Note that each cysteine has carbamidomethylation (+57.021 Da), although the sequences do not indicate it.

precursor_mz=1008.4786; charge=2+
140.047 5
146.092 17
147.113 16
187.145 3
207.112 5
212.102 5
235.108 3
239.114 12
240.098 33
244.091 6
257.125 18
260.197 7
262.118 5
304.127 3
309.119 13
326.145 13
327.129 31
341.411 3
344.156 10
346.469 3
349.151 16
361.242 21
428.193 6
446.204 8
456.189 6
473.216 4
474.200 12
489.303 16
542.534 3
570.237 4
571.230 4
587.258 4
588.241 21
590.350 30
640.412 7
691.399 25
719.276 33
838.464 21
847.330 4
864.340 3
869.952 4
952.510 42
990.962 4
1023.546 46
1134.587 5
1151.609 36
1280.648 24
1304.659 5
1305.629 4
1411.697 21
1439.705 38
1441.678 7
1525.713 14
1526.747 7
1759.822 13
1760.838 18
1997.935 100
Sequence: QQSFNMEQANFTTQTLK, confident, 99%
Chemical formula: C86H134N24O30S
Calculated monoisotopic mass: 2014.9418 Da
Error: +0.4 ppm
Intensity explained: 66%
Taxon: Nematostella vectensis
Measured neutral mass: 2014.943 Da
Order not fixed by the main ion series: F4-N5
Interpreted peaks:
y1: 147.113
int(SF-CO): 207.112
int(SF): 235.108
b2-H2O: 239.114
b2-NH3: 240.098
b2: 257.125
y2: 260.197
int(FN): 262.118
b3-H2O: 326.145
b3-NH3: 327.129
b3: 344.156
int(SFN): 349.151
y3: 361.242
b4-H2O: 473.216
b4-NH3: 474.200
y4: 489.303
b5-H2O: 587.258
b5-NH3: 588.241
y5: 590.350
y6: 691.399
b6-NH3: 719.276
y7: 838.464
y8: 952.510
y9: 1023.546
y10-NH3: 1134.587
y10: 1151.609
y11: 1280.648
y12: 1411.697
y15: 1759.822
y15 M+1: 1760.838

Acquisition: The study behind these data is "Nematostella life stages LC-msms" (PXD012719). The sample analysed here came from Nematostella vectensis. Protease used: trypsin. The instrument was Q Exactive. Fragments with a clear isotope pattern were recalculated as singly charged ions.